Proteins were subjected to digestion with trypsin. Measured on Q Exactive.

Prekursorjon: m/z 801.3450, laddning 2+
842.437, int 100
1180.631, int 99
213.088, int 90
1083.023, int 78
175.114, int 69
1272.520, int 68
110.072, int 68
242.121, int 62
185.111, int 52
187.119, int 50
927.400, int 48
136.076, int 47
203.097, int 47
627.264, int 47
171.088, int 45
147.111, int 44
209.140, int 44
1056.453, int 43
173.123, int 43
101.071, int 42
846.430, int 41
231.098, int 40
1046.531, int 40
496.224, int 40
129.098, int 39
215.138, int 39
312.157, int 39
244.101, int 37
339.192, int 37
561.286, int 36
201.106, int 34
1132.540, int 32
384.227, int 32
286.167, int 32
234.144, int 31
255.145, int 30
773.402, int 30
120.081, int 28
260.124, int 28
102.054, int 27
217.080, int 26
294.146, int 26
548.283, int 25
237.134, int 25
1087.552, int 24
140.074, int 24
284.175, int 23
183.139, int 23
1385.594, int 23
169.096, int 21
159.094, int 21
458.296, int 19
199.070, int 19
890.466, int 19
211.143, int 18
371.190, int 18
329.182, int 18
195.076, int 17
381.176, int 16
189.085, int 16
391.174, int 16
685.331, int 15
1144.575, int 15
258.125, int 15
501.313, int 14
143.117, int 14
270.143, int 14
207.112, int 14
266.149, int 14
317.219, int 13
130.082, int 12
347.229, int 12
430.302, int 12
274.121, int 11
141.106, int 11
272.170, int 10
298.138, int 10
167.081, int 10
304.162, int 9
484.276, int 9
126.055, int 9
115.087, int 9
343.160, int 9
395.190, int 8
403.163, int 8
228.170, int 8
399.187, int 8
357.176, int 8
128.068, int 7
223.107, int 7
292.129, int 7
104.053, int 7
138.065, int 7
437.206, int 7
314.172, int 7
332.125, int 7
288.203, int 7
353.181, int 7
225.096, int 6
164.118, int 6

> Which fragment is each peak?
a(1) at 102.054, Imm-M at 104.053, y(1) at 147.111, b(2)-H2O at 213.088, b(2) at 231.098, y(2) at 234.144, b(3)-H2O at 312.157, y(3) at 347.229, b(4)-H2O at 399.187, y(4) at 496.224, y(5) at 627.264, y(8) at 927.400, y(9) at 1056.453, y(11) at 1272.520

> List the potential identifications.
ETVSEESNVMC[Methylthio]LSK (secure, 99%)

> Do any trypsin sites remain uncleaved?
No, none.

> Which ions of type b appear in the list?
b2.

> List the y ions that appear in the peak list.
y1, y2, y3, y4, y5, y8, y9 and y11.